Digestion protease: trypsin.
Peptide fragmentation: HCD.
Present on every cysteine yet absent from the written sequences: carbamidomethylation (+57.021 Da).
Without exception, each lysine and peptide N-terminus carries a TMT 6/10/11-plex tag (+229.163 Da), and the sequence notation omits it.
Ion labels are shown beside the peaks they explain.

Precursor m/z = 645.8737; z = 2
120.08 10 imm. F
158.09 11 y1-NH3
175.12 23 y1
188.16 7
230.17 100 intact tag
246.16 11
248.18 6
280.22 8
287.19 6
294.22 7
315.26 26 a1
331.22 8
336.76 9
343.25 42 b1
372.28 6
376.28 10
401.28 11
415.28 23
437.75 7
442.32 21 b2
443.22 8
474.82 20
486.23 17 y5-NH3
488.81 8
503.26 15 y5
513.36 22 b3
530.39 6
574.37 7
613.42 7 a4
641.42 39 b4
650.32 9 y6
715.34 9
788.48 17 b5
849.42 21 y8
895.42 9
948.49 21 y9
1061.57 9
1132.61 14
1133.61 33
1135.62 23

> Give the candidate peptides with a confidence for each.
LVAQFPSSGR
Posterior probability: 99%